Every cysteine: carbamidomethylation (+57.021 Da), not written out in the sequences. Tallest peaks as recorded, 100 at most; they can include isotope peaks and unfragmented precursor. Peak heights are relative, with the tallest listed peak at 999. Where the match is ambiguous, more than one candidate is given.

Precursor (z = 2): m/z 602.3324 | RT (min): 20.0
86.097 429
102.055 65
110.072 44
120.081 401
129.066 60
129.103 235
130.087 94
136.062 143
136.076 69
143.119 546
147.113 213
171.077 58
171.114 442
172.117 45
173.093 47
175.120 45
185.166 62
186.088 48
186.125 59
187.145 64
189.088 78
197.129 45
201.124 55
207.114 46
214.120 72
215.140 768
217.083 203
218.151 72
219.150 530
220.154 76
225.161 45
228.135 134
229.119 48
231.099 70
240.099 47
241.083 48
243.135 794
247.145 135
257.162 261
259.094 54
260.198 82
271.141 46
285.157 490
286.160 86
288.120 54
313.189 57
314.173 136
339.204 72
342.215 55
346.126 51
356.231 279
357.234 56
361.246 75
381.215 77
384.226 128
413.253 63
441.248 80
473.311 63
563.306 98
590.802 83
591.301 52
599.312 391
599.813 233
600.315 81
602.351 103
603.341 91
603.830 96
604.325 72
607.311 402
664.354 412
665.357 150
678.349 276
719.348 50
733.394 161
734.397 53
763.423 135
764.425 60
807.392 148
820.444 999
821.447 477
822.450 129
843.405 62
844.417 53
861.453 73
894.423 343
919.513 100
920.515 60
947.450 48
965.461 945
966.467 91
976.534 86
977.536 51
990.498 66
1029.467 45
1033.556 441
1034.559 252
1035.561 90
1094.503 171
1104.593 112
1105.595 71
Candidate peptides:
1) VAGGVGVTSDTLK, 0.99
PTMs: none
Calculated monoisotopic mass: 1202.6507 Da
Explained intensity: 46%
Bonds covered: 11 of 12
Observed mass: 1202.650 Da
Residues whose order the peaks leave open: S9-D10
Fragment ions: 147.113 (y1); 260.198 (y2); 361.246 (y3); 563.306 (y5); 664.354 (y6); 763.423 (y7); 820.444 (y8); 919.513 (y9); 976.534 (y10); 1033.556 (y11); 1104.593 (y12); 171.114 (b2); 228.135 (b3); 285.157 (b4); 384.226 (b5); 441.248 (b6); 129.103 (y1-H2O); 130.087 (y1-NH3); 143.119 (a2); 257.162 (a4); 356.231 (a5); 413.253 (a6); 186.088 (internal AGG); 214.120 (internal GGV); 271.141 (internal GGVG); 313.189 (internal GVGV); 86.097 (imm(L/I)); 172.117 (b2 13C); 286.160 (b4 13C); 357.234 (a5 13C); 665.357 (y6 13C); 764.425 (y7 13C); 821.447 (y8 13C); 822.450 (y8 13C2); 920.515 (y9 13C); 977.536 (y10 13C); 1034.559 (y11 13C); 1035.561 (y11 13C2); 1105.595 (y12 13C)

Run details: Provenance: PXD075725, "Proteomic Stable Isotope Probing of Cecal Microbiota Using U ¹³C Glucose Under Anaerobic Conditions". Conditions of this sample: organism: mouse cecal microbiota; treatment: 100% U-13C glucose labelling; medium: deoxygenated M9 medium with 0.3 g/L sodium thioglycolate; setting: anaerobic incubation. Peptides were produced with trypsin as the protease. Mass spectrometer: Orbitrap Fusion Lumos. Fragmentation method: HCD.